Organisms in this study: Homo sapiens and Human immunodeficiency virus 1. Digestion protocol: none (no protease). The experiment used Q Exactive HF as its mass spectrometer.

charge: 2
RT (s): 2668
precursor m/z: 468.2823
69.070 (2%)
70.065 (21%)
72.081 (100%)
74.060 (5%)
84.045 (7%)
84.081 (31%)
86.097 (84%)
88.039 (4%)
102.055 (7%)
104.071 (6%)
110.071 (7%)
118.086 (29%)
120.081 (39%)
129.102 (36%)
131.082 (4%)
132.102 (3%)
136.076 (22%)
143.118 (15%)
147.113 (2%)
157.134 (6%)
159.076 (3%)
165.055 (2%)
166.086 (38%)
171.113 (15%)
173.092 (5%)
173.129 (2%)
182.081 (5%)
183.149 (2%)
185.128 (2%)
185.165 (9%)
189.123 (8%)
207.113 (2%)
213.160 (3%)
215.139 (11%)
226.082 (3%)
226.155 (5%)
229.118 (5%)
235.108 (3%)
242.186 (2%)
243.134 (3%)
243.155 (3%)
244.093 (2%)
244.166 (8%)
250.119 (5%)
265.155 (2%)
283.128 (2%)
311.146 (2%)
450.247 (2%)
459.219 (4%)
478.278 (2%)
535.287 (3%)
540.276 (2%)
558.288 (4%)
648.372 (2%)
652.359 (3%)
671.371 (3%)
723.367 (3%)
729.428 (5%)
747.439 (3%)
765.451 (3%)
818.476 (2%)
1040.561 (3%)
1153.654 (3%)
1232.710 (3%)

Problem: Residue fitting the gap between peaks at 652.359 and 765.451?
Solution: Peak-to-peak difference 113.092; matches leucine or isoleucine (L/I), residue mass 113.084.

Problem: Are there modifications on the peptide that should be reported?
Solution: None to report.

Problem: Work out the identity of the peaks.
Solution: 118.09 (y1 +V); 189.12 (y2 +A); 652.36 (y6); 765.45 (y7 +I); 171.11 (b2 +VA); 747.44 (b7); 818.48 (b8 +A); 729.43 (b7-H2O); 143.12 (a2); 157.13 (int. AI-CO); 173.09 (int. TA); 185.13 (int. AI); 207.11 (int. AY-CO); 235.11 (int. AY); 242.19 (int. IK); 72.08 (V immonium); 74.06 (T immonium); 84.08 (K-NH3 immonium); 86.10 (L/I immonium); 136.08 (Y immonium)

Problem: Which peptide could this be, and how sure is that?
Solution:
1. VAIKAYTAV	0.95

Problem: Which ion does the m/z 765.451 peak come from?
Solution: You are looking at y7 at m/z 765.451, which corresponds to the last 7 residues (IKAYTAV), charge 1+.

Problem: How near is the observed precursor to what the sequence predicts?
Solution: The computed m/z is 468.2817; the error is therefore +1.4 ppm.

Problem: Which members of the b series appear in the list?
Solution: b2, b7 and b8.

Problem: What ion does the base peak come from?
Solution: m/z 72.081 is assigned as V immonium, that is, the immonium ion of valine.